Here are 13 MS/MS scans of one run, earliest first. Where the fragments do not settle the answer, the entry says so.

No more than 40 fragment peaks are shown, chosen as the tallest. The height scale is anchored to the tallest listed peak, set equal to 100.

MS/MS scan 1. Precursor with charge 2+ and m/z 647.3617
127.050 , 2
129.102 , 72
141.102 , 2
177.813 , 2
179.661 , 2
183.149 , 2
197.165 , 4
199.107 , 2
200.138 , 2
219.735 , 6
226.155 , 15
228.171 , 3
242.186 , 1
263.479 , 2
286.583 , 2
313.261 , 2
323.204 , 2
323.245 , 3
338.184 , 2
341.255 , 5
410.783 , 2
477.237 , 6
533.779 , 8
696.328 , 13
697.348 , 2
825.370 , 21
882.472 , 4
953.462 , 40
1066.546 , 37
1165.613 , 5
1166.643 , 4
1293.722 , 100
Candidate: KVIKETQERY [0.99]
Bonds covered: 6 of 9
Ions assigned:
  228.17 b2
  313.26 a3
  323.25 b3-H2O
  338.18 y2
  341.26 b3
  477.24 y7(2+)
  533.78 y8(2+)
  696.33 y5
  825.37 y6
  953.46 y7
  1066.55 y8
  1165.61 y9

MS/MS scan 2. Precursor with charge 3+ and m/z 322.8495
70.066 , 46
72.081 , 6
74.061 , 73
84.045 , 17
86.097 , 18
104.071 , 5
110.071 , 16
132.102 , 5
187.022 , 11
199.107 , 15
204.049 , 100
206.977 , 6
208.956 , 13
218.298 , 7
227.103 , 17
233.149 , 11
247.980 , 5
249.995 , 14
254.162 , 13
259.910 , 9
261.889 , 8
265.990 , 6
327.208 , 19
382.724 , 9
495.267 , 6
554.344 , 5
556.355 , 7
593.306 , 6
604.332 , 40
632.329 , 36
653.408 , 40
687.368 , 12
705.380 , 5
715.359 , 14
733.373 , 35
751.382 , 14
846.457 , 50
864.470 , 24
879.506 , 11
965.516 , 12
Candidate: SPEPKRPGV [0.90]
Bonds covered: 3 of 8
Ions assigned:
  70.07 immonium P
  72.08 immonium V
  84.05 immonium E-H2O
  327.21 y6(2+)
  382.72 y7-H2O(2+)
  556.36 y5
  653.41 y6
  879.51 y8

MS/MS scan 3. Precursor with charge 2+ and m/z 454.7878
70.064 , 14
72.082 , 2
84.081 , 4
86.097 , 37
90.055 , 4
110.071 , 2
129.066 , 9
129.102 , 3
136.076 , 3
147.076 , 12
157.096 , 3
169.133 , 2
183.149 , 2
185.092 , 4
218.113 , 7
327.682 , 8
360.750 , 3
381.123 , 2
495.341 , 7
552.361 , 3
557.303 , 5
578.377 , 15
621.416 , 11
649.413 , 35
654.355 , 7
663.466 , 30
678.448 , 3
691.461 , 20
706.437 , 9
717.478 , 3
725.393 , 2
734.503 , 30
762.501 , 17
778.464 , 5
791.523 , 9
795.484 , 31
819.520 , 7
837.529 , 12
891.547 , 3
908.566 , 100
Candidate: LPRKPVAGA [0.99]
Bonds covered: 5 of 8
Ions assigned:
  70.06 immonium P
  72.08 immonium V
  84.08 immonium K-NH3
  86.10 immonium L/I
  90.06 y1
  129.07 y2-H2O
  147.08 y2
  183.15 a2
  218.11 y3
  495.34 b4
  578.38 int. PRKPV
  649.41 int. PRKPVA
  663.47 a6
  691.46 b6
  734.50 a7
  762.50 b7
  778.46 y8-NH3
  791.52 a8
  795.48 y8
  819.52 b8
  908.57 prec

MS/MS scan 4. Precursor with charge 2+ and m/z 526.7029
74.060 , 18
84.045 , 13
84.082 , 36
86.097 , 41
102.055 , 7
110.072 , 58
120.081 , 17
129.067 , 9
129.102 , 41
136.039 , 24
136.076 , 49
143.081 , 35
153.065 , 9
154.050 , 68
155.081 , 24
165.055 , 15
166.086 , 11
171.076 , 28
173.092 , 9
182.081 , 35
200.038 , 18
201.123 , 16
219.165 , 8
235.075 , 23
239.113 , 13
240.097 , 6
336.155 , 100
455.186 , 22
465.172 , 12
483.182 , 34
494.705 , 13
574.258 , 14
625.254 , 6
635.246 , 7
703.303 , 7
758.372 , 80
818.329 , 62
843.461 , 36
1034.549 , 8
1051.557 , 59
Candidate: SM(ox)DETHPGY [0.99]
Bonds covered: 6 of 8
Ions assigned:
  74.06 immonium T
  84.05 immonium E-H2O
  102.06 immonium E
  110.07 immonium H
  136.08 immonium Y
  171.08 b2-CH4SO
  182.08 y1
  235.08 b2
  336.16 y3
  483.18 y8(2+)
  494.71 prec-CH4SO(2+)
  574.26 y5
  703.30 y6
  818.33 y7

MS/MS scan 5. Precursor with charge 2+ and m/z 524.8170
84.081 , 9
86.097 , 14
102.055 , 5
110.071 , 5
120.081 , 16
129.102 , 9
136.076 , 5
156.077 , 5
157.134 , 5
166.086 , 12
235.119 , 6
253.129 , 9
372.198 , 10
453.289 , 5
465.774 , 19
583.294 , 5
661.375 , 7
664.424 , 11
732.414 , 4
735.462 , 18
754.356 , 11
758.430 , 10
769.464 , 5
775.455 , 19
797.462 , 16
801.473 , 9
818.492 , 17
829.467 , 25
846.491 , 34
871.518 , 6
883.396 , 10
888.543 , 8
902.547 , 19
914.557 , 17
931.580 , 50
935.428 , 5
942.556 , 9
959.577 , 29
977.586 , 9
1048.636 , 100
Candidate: APRKPPQALA [0.99]
Bonds covered: 5 of 9
Ions assigned:
  84.08 immonium K-NH3
  86.10 immonium L/I
  453.29 b4
  758.43 b7-NH3
  775.46 b7
  818.49 a8
  829.47 b8-NH3
  846.49 b8
  931.58 a9
  942.56 b9-NH3
  959.58 b9
  977.59 y9
Looks chimeric with: RTNPNNGEF [z=2] - y1 166.09, b3 372.20, b5 583.29, b7 754.36, b8 883.40

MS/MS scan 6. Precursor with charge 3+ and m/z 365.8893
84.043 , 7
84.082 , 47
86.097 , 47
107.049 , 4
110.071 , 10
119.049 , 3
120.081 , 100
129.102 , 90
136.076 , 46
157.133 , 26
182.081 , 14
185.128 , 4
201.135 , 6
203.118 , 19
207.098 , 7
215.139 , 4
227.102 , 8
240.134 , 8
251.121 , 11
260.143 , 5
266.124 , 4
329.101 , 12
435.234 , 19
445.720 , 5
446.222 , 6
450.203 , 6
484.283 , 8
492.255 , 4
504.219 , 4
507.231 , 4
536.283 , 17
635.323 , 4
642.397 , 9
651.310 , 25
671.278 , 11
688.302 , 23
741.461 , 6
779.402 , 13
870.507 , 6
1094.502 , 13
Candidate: KPEVPREKL [0.90]
Bonds covered: 4 of 8
Ions assigned:
  84.08 immonium K-NH3
  86.10 immonium L/I
  484.28 y8(2+)
  642.40 y5
  741.46 y6
  870.51 y7

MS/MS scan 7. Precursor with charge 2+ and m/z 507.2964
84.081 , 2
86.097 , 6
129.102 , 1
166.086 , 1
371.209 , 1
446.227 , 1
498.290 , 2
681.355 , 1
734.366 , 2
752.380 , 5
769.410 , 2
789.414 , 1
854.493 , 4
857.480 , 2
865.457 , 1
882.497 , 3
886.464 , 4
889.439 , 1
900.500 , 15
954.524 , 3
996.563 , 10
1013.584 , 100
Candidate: RPRGSQSLL [0.90]
Bonds covered: 3 of 8
Ions assigned:
  86.10 immonium L/I
  498.29 prec-H2O(2+)
  752.38 b7-NH3
  769.41 b7
  854.49 a8
  857.48 y8
  865.46 b8-NH3
  882.50 b8
  1013.58 prec

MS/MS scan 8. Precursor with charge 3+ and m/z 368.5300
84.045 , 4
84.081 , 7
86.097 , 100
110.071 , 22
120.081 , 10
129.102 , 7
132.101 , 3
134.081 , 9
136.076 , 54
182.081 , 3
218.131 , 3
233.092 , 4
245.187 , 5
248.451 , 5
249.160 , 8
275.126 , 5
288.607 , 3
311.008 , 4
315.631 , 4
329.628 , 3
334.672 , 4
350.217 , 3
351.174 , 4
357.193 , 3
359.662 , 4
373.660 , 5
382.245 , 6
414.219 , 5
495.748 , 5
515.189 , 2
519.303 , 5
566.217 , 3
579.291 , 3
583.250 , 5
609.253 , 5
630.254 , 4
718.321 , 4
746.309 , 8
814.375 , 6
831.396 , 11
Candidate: LYNGHHHLL [0.99]
Bonds covered: 7 of 8
Ions assigned:
  86.10 immonium L/I
  110.07 immonium H
  132.10 y1
  136.08 immonium Y
  245.19 y2
  249.16 a2
  275.13 int. HH
  357.19 y6(2+)
  382.25 y3
  414.22 y7(2+)
  495.75 y8(2+)
  519.30 y4

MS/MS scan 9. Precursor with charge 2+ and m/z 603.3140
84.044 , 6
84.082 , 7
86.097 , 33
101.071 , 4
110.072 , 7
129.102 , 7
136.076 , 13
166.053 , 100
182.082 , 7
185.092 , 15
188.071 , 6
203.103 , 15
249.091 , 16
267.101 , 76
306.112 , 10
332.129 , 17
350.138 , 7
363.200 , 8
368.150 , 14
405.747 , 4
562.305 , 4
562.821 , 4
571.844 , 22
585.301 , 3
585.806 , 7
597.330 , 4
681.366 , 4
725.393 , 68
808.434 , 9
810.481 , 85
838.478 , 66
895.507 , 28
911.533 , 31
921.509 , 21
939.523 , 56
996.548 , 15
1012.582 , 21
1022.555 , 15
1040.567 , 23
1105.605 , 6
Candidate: LPRETQITTM(ox) [0.99]
Bonds covered: 5 of 9
Ions assigned:
  84.04 immonium E-H2O
  86.10 immonium L/I
  101.07 immonium Q
  166.05 y1
  203.10 y2-CH4SO
  249.09 y2-H2O
  267.10 y2
  350.14 y3-H2O
  363.20 b6(2+)
  368.15 y3
  597.33 b5
  725.39 b6
  810.48 a7
  838.48 b7
  911.53 a8
  921.51 b8-H2O
  939.52 b8
  1012.58 a9
  1022.56 b9-H2O
  1040.57 b9

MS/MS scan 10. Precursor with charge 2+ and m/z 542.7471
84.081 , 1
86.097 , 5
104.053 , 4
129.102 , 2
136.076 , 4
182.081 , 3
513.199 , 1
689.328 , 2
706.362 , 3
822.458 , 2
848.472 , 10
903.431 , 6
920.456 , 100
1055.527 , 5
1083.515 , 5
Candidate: MSDLNKMM(ox)V [0.25]; alternatively MSDLNKM(ox)MV [0.25]; alternatively something unlisted [0.50]
Ions assigned, taking the likeliest candidate:
  84.08 immonium K-NH3
  86.10 immonium L/I
  104.05 immonium M
  689.33 b6

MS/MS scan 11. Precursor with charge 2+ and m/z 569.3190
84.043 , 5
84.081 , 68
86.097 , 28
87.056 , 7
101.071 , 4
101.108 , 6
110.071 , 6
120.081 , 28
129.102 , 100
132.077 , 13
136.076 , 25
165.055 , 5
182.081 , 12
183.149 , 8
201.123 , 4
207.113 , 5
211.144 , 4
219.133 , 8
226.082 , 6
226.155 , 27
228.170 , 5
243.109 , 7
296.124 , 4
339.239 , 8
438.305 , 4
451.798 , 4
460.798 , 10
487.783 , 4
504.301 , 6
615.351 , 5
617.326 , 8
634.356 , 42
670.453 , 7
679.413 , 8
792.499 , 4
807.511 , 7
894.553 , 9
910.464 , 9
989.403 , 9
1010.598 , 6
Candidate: KVFEPKLNY [0.99]
Bonds covered: 4 of 8
Ions assigned:
  84.04 immonium E-H2O
  84.08 immonium K-NH3
  86.10 immonium L/I
  87.06 immonium N
  101.11 a1
  120.08 immonium F
  136.08 immonium Y
  182.08 y1
  211.14 b2-NH3
  228.17 b2
  296.12 y2
  339.24 int. PKL
  617.33 y5-NH3
  634.36 y5
  910.46 y7

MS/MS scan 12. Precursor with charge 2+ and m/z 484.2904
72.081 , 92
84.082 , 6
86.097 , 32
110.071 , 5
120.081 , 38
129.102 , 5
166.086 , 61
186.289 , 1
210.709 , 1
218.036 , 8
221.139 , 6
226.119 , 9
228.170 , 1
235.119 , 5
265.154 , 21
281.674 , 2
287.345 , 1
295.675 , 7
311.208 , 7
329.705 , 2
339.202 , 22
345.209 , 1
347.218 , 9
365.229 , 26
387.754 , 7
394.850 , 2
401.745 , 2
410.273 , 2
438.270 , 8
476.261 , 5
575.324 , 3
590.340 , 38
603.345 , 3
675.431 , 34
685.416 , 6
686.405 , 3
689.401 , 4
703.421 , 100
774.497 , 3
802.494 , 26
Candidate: KVHPGAIVF [0.99]
Bonds covered: 5 of 8
Ions assigned:
  72.08 immonium V
  84.08 immonium K-NH3
  86.10 immonium L/I
  110.07 immonium H
  120.08 immonium F
  166.09 y1
  226.12 int. PGA
  228.17 b2
  235.12 int. HP
  265.15 y2
  295.68 b6(2+)
  339.20 int. PGAI
  347.22 b3-H2O
  365.23 b3
  401.75 b8(2+)
  438.27 int. PGAIV
  590.34 b6
  603.35 y6
  675.43 a7
  685.42 b7-H2O
  686.41 b7-NH3
  703.42 b7
  774.50 a8
  802.49 b8

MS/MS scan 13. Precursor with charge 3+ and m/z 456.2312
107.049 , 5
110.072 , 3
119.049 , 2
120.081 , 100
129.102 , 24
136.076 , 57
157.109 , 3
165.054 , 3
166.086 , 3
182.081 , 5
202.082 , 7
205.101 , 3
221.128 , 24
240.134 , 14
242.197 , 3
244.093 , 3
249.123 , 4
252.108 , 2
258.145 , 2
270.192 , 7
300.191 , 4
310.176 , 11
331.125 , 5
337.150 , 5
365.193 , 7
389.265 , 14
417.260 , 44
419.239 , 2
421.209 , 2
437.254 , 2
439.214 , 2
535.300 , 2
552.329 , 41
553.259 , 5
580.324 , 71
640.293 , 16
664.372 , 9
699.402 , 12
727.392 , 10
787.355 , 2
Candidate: RLFYFSNEKY [0.99]
Bonds covered: 8 of 9
Ions assigned:
  120.08 immonium F
  136.08 immonium Y
  182.08 y1
  202.08 int. SN
  240.13 int. EK-H2O
  242.20 a2
  244.09 int. NE
  258.15 int. EK
  270.19 b2
  310.18 y2
  331.13 int. SNE
  389.27 a3
  417.26 b3
  421.21 y3-H2O
  439.21 y3
  552.33 a4
  553.26 y4
  580.32 b4
  640.29 y5
  727.39 b5
  787.36 y6

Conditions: The sample analysed here came from Homo sapiens. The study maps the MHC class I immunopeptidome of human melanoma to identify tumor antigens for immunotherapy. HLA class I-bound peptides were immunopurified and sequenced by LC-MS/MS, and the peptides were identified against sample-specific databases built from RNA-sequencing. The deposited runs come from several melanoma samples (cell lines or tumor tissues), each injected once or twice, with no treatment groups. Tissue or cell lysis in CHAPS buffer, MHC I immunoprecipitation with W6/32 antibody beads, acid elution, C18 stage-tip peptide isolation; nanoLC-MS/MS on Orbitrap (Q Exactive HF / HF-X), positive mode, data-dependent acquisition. The sample: extract: MHC class I immunoprecipitated peptides. The peptides under study were measured in the absence of a protease digestion step.